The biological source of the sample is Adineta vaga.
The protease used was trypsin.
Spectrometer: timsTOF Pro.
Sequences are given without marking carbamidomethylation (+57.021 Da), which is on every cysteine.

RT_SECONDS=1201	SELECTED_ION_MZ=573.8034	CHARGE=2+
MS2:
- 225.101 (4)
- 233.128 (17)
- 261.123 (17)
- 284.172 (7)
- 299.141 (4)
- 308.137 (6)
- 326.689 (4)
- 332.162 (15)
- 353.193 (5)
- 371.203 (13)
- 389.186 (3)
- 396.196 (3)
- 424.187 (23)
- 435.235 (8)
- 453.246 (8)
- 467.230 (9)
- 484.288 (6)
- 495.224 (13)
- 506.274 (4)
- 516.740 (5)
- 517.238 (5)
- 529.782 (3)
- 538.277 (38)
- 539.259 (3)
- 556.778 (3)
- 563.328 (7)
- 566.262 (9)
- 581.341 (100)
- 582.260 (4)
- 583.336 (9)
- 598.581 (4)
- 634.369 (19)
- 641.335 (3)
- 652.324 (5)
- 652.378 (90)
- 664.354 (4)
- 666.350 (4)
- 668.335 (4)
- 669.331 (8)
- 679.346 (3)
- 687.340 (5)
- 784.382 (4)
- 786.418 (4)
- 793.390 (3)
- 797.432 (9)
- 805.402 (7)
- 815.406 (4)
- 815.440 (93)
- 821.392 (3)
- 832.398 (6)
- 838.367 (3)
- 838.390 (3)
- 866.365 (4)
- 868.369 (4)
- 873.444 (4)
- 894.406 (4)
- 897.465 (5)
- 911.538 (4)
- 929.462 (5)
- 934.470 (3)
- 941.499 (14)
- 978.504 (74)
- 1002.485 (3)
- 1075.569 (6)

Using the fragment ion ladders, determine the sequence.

The precursor ion (m/z 573.8034, charge 2+) has a neutral mass of 1145.592 Da.

y ions read from the C-terminal end; the starting point is water plus a proton (19.018):
y2 284.172: +265.154 = maybe H + K; order not shown
y3 371.203: +87.031 = S
y4 484.288: +113.085 = L/I
y5 581.341: +97.053 = P
y6 652.378: +71.037 = A
y7 815.440: +163.062 = Y
y8 978.504: +163.064 = Y
Difference between MH+ and the last y ion: 168.10 = maybe A + P; order not shown

Reading the b ions from the N-terminus, with a proton (1.007) as the start:
b ion 332.162: +331.155 = an unresolved gap
b ion 495.224: +163.062 = Y
b ion 566.262: +71.038 = A

These singly charged ions give only part of the sequence: {168.10}YYAPLS{265.154}. I and L are not distinguished.

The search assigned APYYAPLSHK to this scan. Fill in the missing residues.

AP accounts for the 168.10 gap (calc. 168.090).
HK accounts for the 265.154 gap (calc. 265.154).
The peptide's calculated mass is 1145.587 Da.

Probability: 99%
Assignments: 581.34 [y(5)], 815.44 [y(7)], 652.38 [y(6)], 978.50 [y(8)], 538.28 [y(9)++], 424.19 [PYY internal], 634.37 [y(6)-H2O], 261.12 [PY internal], 233.13 [PY-CO internal], 332.16 [b(3)], 371.20 [y(3)], 495.22 [b(4)], 467.23 [a(4)], 566.26 [b(5)], 797.43 [y(7)-H2O], 435.24 [PLSH internal], 284.17 [y(2)], 563.33 [y(5)-H2O], 484.29 [y(4)], 353.19 [y(3)-H2O], 326.69 [y(6)++]